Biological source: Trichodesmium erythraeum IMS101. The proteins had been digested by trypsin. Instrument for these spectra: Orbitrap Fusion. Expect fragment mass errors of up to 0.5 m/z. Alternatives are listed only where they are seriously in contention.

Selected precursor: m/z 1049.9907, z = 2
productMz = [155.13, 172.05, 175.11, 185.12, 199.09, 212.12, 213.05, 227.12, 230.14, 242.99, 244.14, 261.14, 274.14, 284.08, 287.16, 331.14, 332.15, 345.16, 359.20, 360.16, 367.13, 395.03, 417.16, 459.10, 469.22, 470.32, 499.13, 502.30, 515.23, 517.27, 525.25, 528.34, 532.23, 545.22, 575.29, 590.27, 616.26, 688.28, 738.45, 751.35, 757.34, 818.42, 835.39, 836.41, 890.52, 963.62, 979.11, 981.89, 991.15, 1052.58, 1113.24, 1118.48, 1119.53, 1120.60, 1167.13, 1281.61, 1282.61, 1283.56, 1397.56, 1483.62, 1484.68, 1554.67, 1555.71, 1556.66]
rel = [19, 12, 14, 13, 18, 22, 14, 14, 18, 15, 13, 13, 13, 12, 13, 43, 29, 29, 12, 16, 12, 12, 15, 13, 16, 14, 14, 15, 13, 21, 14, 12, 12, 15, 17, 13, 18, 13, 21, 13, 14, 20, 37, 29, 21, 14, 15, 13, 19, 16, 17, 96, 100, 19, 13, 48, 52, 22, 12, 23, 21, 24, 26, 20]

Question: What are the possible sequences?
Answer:
1. GPGFWASDYPWPYTEGLR (confidence 0.99)

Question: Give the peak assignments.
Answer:
| m/z | ion |
|---|---|
| 175.11 | y1 |
| 345.16 | y3 |
| 575.29 | y5 |
| 738.45 | y6 |
| 835.39 | y7 |
| 1118.48 | y9 |
| 1281.61 | y10 |
| 1483.62 | y12 |
| 1554.67 | y13 |
| 155.13 | b2 |
| 212.12 | b3 |
| 359.20 | b4 |
| 545.22 | b5 |
| 616.26 | b6 |
| 331.14 | a4 |
| 517.27 | a5 |
| 818.42 | y7-NH3 or b8 |
| 1484.68 | y12 iso1 |
| 1555.71 | y13 iso1 |

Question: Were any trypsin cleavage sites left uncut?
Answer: Zero missed sites.

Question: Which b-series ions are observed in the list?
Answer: b2, b3, b4, b5 and b6.

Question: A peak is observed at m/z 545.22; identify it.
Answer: You are looking at b5 at m/z 545.22, which corresponds to the first 5 residues (GPGFW), charge 1+.

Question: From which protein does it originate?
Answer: Oxidoreductase, molybdopterin binding (Tery_0060, Q11AA1), residues 194 to 211.